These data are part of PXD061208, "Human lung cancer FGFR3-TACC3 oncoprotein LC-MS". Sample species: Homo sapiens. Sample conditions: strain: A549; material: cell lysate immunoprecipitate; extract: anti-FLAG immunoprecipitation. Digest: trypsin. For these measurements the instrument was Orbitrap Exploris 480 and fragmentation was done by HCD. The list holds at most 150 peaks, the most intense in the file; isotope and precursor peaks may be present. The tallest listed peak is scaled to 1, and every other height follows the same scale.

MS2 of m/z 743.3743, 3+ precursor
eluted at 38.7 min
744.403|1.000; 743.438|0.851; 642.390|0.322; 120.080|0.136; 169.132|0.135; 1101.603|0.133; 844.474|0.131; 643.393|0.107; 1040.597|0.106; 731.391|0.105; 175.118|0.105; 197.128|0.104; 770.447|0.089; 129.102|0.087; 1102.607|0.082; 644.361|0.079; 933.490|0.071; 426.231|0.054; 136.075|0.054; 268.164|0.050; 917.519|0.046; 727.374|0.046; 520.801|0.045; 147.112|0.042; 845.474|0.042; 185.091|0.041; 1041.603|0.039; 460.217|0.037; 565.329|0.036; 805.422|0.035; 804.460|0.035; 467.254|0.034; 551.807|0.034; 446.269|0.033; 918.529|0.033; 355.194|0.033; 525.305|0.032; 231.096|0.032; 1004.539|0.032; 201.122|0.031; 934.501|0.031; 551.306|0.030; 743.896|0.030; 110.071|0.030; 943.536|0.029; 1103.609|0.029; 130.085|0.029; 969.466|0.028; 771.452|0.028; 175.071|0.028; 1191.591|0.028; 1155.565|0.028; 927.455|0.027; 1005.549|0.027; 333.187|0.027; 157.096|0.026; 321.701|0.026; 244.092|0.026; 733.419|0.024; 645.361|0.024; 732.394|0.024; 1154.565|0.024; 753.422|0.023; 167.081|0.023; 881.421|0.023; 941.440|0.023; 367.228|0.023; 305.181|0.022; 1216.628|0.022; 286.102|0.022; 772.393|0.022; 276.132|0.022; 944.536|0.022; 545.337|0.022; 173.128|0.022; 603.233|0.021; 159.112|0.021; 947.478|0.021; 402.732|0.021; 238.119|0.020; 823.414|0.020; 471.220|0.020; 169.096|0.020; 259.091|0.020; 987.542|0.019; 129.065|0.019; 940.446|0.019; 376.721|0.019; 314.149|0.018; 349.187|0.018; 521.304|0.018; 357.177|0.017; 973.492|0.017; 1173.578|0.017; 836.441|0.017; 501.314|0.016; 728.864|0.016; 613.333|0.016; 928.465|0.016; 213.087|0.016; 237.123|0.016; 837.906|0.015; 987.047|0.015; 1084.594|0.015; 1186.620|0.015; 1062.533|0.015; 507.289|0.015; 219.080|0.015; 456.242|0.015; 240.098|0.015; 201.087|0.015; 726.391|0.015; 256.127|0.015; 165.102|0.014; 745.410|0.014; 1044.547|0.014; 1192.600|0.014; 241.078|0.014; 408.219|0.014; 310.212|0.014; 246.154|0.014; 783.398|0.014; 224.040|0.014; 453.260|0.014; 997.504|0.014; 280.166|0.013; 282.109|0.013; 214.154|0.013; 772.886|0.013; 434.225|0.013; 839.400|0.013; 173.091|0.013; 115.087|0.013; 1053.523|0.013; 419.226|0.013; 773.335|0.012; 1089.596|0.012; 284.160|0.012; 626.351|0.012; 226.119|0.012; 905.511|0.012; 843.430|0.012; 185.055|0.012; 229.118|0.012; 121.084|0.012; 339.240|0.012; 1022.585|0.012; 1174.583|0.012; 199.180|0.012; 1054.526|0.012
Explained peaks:
* 175.118 = y1 +R
* 246.154 = y2 +A
* 333.187 = y3 +S
* 446.269 = y4 +L
* 545.337 = y5 +V
* 642.390 = y6 +P
* 321.701 = y6++
* 770.447 = y7 +Q
* 917.519 = y8 +F
* 1004.539 = y9 +S
* 1101.603 = y10 +P
* 551.306 = y10++
* 1216.628 = y11 +D
* 256.127 = b3 +ASP
* 355.194 = b4 +V
* 426.231 = b5 +A
* 525.305 = b6 +V
* 753.422 = y7-NH3
* 376.721 = y7-H2O++
* 238.119 = b3-H2O
* 408.219 = b5-H2O
* 507.289 = b6-H2O
* 244.092 = GAD internal
* 268.164 = PVA internal
* 284.160 = SPV internal
* 310.212 = PVL internal
* 460.217 = PSFQ internal
* 120.080 = Imm-F
* 121.084 = Imm-F M+1
* 551.807 = y10++ M+1
* 643.393 = y6 M+1
* 771.452 = y7 M+1
* 918.529 = y8 M+1
* 1005.549 = y9 M+1
* 1102.607 = y10 M+1
* 1103.609 = y10 M+2
Likeliest peptide: ASPVAVGSSGAGADPSFQPVLSAR [99%]
Formula: C96H154N28O33 | Calculated monoisotopic mass: 2227.1233 Da | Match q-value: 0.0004 | Source protein: Transcription factor Gibbin (AHDC1, Q5TGY3) | Location: 895-918 | Taxon: Homo sapiens | Observed mass: 2227.101 Da